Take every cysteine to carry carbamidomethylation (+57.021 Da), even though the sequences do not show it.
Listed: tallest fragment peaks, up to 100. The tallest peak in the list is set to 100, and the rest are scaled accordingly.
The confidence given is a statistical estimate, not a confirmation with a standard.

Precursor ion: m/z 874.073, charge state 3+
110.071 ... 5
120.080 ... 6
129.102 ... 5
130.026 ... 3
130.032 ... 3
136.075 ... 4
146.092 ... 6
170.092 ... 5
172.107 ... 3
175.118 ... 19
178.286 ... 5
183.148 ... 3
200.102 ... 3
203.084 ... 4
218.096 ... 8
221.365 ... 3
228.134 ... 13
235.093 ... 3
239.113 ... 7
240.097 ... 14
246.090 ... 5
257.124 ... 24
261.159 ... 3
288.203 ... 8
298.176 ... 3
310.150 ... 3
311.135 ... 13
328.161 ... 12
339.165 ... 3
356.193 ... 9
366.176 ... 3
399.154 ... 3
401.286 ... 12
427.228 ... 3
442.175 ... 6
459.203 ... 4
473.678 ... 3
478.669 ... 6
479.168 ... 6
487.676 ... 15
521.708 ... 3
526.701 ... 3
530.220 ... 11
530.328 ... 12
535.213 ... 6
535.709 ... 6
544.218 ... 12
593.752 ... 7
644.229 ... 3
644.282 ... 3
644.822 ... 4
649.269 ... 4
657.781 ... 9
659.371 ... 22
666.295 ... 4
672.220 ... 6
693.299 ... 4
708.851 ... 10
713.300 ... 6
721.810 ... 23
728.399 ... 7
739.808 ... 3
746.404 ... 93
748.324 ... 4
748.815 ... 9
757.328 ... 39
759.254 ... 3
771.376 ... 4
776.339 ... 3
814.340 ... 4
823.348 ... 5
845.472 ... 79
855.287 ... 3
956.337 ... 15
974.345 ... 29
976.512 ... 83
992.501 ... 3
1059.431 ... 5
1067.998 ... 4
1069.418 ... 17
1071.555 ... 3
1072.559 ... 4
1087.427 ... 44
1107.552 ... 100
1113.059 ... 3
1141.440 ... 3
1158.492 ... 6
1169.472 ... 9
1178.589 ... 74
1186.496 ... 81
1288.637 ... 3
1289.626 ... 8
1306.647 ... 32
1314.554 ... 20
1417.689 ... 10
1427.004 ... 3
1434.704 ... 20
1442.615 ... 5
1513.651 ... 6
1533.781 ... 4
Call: NMCEHSNTLVQQAMMVSEELIR - 99%
Molecular formula: C106H178N32O37S4; Matched intensity: 87%; Backbone bonds with an ion: 17 of 21; Protein match: Serine/threonine-protein kinase mTOR (MTOR, P42345); Residues: 1997-2018; Protein's organism: Homo sapiens; Measured neutral mass: 2619.197 Da; Order not fixed by the main ion series: N1-M2, C3-H5, N7-T8
Matched peaks: 110.071 = imm. H, 172.107 = internal QA-CO, 175.118 = y1, 200.102 = internal QA, 203.084 = internal AM, 218.096 = a2, 228.134 = internal VQ, 246.090 = b2, 257.124 = internal QQ, 288.203 = y2, 328.161 = internal QQA, 356.193 = internal VQQ, 401.286 = y3, 427.228 = internal VQQA, 459.203 = internal QQAM, 478.669 = b8-H2O^2+, 479.168 = b8-NH3^2+, 487.676 = b8^2+, 530.328 = y4, 535.213 = b9-H2O^2+, 535.709 = b9-NH3^2+, 544.218 = b9^2+, 593.752 = b10^2+, 644.229 = a5, 644.822 = y11-H2O^2+, 649.269 = b11-NH3^2+, 657.781 = b11^2+, 659.371 = y5, 672.220 = b5, 708.851 = y12-H2O^2+, 713.300 = b12-NH3^2+, 721.810 = b12^2+, 728.399 = y6-H2O, 746.404 = y6, 748.324 = b13-H2O^2+, 748.815 = b13-NH3^2+, 757.328 = b13^2+, 759.254 = b6, 814.340 = b14-NH3^2+, 845.472 = y7, 855.287 = b7-H2O, 956.337 = b8-H2O, 974.345 = b8, 976.512 = y8, 1059.431 = a9, 1069.418 = b9-H2O, 1087.427 = b9, 1107.552 = y9, 1158.492 = b20-NH3^2+, 1169.472 = b10-NH3, 1178.589 = y10, 1186.496 = b10, 1288.637 = y11-H2O, 1289.626 = y11-NH3, 1306.647 = y11, 1314.554 = b11, 1417.689 = y12-NH3, 1434.704 = y12, 1442.615 = b12, 1513.651 = b13, 1533.781 = y13

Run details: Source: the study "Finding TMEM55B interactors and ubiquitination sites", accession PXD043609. Sample organism: Homo sapiens. The study asks how the lysosomal protein TMEM55B coordinates cellular responses to oxidative stress. GFP-tagged TMEM55B (wild type or the PPXY-motif mutant P66A) was immunoprecipitated from U2OS cells treated with or without sodium arsenite, and the interactors and ubiquitination sites of TMEM55B were identified by mass spectrometry. Sample details: strain: U2OS; material: cells; genotype: overexpression of TMEM55B-GFP; extract: GFP immunoprecipitation, gel bands. Proteins were subjected to digestion with trypsin. Acquired on Orbitrap Fusion Lumos with HCD.